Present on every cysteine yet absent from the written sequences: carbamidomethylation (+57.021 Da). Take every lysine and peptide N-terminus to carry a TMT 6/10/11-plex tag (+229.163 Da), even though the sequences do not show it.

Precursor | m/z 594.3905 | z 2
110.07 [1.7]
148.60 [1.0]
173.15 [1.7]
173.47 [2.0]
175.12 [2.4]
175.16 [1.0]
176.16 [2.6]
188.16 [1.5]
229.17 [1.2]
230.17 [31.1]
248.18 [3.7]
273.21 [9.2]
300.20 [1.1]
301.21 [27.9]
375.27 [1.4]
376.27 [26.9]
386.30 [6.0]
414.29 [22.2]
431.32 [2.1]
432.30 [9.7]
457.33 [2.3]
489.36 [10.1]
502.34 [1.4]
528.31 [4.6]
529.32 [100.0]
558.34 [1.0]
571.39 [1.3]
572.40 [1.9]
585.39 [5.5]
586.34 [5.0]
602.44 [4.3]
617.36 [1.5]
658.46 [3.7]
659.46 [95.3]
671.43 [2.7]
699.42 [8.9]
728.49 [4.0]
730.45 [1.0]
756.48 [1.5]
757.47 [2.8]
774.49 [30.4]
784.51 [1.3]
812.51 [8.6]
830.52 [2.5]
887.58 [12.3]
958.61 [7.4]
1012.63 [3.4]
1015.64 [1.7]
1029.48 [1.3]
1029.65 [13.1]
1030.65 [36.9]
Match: ALN(+0.98)GLIK (high, 99%)
Modifications: deamidation on N3
Molecular formula: C49[13C]8H100N10[15N]2O14
Monoisotopic mass: 1186.7691 Da
Intensity explained: 77%
Backbone bonds with an ion: 6 of 6
Protein: Glutathione S-transferase-like protein (CTHT_0011210, G0S0T9)
Measured neutral mass: 1186.766 Da
Annotated peaks: 376.27: y1; 489.36: y2; 602.44: y3; 659.46: y4; 774.49: y5; 887.58: y6; 301.21: b1; 414.29: b2; 529.32: b3; 586.34: b4; 699.42: b5; 812.51: b6; 757.47: y5-17; 273.21: a1; 386.30: a2; 558.34: a4; 671.43: a5; 784.51: a6; 585.39: prec-18^2; 230.17: whole tag

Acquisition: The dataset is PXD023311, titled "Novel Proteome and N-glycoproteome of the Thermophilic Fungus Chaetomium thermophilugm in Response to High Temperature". The sample was prepared from Thermochaetoides thermophila. Digestion was done with trypsin. MS2 spectra: HCD, acquired on Q Exactive Plus.